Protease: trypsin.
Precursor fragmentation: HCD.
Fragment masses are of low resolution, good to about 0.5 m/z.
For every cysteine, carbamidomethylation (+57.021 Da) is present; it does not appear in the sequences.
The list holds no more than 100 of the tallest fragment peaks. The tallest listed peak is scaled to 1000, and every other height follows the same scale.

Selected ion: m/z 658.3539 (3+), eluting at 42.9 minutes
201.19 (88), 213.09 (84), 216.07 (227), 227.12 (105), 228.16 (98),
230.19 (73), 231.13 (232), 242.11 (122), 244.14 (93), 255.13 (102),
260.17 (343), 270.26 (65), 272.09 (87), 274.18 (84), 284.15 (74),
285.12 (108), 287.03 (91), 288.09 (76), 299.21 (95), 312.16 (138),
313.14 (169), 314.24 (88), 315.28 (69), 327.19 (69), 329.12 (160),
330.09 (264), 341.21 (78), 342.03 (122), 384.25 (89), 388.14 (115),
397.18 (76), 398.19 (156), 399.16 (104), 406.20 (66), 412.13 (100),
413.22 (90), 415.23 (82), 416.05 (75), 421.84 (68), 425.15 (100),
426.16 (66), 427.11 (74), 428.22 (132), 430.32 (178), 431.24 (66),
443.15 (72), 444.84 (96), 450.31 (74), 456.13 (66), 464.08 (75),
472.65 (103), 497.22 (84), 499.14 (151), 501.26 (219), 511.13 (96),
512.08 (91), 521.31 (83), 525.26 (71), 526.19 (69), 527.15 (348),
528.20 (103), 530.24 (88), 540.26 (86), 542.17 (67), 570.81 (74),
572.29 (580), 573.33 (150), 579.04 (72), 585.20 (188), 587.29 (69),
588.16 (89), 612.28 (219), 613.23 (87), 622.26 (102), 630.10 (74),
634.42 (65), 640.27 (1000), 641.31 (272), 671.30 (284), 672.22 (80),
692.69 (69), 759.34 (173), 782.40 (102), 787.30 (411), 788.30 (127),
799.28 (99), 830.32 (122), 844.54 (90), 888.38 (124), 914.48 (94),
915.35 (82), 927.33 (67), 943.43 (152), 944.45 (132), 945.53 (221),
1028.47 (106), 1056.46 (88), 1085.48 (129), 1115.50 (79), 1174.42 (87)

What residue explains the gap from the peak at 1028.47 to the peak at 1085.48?
The gap amounts to 57.01; the matching residue is glycine (G) at residue mass 57.02.

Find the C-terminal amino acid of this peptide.
Lysine (K)

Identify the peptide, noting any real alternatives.
DRPSAIFTGNDQVAAGIIK, 0.99

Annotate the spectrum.
260.17 [y2], 430.32 [y4], 501.26 [y5], 572.29 [y6], 671.30 [y7], 914.48 [y9], 1028.47 [y10], 1085.48 [y11], 272.09 [b2], 456.13 [b4], 527.15 [b5], 640.27 [b6], 787.30 [b7], 888.38 [b8], 444.84 [b8^2], 530.24 [b10^2], 1174.42 [b11], 242.11 [y2-H2O], 782.40 [y8-NH3], 622.26 [b6-H2O], 521.31 [b10-H2O^2], 244.14 [a2], 341.21 [a3], 612.28 [a6], 759.34 [y15^2 or a7], 431.24 [y4 M+1], 528.20 [b5 M+1], 573.33 [y6 M+1], 641.31 [b6 M+1], 672.22 [y7 M+1], 788.30 [b7 M+1]

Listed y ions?
y2, y4, y5, y6, y7, y9, y10 and y11.

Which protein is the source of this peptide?
NTD biosynthesis operon regulator NtdR (ntdR, O07567), residues 235 to 253.

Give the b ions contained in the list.
b2, b4, b5, b6, b7, b8, b10 and b11.